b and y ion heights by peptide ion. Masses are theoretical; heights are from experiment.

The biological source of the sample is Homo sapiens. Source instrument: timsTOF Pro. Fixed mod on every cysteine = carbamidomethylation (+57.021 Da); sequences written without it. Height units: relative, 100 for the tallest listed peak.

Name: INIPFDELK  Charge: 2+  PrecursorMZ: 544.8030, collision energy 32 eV
341.22 66 (b3), 389.24 28 (y3), 504.27 3 (y4), 651.33 45 (y5), 748.39 100 (y6),
861.47 19 (y7), 975.51 21 (y8)

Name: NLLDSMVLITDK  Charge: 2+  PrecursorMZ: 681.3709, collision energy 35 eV
341.22 100 (b3), 476.27 54 (y4), 819.46 49 (y7), 906.50 86 (y8), 1021.52 57 (y9),
1134.61 11 (y10)

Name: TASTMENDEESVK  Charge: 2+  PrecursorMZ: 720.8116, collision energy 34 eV
333.21 68 (y3), 492.21 89 (b5), 706.33 100 (y6), 949.41 88 (y8), 1080.45 67 (y9),
1181.50 49 (y10)

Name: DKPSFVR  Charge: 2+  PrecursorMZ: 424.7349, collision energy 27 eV
421.26 23 (y3), 428.21 17 (b4), 508.29 45 (y4), 605.34 100 (y5), 674.35 21 (b6)

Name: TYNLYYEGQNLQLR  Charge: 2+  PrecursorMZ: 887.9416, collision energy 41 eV
379.16 37 (b3), 492.25 28 (b4), 655.31 61 (b5), 771.45 10 (y6), 818.37 29 (b6),
828.47 100 (y7), 957.51 46 (y8), 1120.57 15 (y9), 1283.64 39 (y10), 1510.76 21 (y12)

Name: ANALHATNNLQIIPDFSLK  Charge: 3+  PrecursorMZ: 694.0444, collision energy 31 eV
340.18 30 (b7++), 454.22 60 (b9++), 494.30 30 (y4), 507.27 29 (b5), 510.76 87 (b10++),
530.81 57 (y9++), 574.79 51 (b11++), 578.30 24 (b6), 587.35 31 (y10++), 609.32 56 (y5),
631.34 36 (b12++), 679.35 13 (b7), 706.38 100 (y6), 793.40 26 (b8), 819.46 4 (y7),
907.44 17 (b9), 932.55 57 (y8), 1020.52 44 (b10), 1060.60 52 (y9), 1148.58 34 (b11),
1261.66 33 (b12)